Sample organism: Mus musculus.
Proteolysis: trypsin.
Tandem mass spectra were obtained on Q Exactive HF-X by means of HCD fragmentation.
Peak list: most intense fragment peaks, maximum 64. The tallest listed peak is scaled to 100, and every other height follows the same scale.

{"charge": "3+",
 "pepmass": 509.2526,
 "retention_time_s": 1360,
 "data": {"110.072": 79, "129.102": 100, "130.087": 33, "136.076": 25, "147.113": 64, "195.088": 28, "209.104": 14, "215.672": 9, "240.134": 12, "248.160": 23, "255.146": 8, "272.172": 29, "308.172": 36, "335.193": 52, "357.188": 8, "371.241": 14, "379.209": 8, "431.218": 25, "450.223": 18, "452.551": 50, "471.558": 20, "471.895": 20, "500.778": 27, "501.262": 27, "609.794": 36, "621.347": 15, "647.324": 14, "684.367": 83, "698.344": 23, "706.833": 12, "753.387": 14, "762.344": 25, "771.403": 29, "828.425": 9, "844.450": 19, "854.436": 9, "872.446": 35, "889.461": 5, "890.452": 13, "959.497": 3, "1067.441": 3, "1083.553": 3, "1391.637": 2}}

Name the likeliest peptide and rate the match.
1. LGHAEQKDEM(ox)VPR (prob. 99%)

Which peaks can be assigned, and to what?
110.072 (imm. H) | 255.146 (y2-NH3) | 272.172 (y2) | 308.172 (b3) | 371.241 (y3) | 379.209 (b4) | 431.218 (b8-H2O^2) | 452.551 (y11^3) | 471.558 (y12^3) | 471.895 (y12^3+i) | 609.794 (y10^2) | 647.324 (y5) | 698.344 (y6-CH4SO) | 706.833 (y12^2) | 762.344 (y6)
Probable co-eluting peptide: RAEVLDSTK (2+), giving 147.113 (y1) | 248.160 (y2) | 335.193 (y3) | 357.188 (b3) | 450.223 (y4) | 684.367 (b6) | 771.403 (b7) | 872.446 (b8)